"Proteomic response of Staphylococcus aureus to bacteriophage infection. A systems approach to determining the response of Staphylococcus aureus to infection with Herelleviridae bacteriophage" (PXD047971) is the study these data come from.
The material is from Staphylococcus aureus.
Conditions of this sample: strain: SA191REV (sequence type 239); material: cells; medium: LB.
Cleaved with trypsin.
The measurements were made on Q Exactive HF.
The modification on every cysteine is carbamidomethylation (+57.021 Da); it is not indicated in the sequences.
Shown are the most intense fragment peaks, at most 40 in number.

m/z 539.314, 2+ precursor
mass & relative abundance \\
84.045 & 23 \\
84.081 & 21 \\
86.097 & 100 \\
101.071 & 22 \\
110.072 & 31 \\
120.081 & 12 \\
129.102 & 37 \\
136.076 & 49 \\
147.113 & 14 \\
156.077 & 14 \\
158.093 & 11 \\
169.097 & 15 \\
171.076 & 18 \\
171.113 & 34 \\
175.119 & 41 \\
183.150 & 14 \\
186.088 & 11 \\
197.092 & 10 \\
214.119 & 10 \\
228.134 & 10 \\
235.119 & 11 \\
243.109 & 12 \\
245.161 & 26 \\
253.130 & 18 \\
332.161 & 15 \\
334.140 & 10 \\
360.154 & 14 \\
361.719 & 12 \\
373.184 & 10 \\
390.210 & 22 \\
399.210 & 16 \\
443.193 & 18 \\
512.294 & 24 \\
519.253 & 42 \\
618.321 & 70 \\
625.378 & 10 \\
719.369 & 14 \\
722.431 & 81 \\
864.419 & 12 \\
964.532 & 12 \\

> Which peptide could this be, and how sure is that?
* IGGQPIIHSR | secure

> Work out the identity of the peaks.
84.05: immonium Q-17, 86.10: immonium L/I, 101.07: immonium Q, 110.07: immonium H, 158.09: y1-17, 171.11: b2, 175.12: y1, 186.09: int GQ, 228.13: b3, 243.11: int GGQ, 361.72: y6(2+), 399.21: y3, 512.29: y4, 625.38: y5, 722.43: y6, 964.53: y9

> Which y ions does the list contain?
y1, y3, y4, y5, y6 and y9.

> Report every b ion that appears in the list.
b2 and b3.

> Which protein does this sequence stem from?
16S rRNA (cytosine(967)-C(5))-methyltransferase (rsmB, A0AAJ4YXH3), residues 214 to 223 (shared; other genes: 4).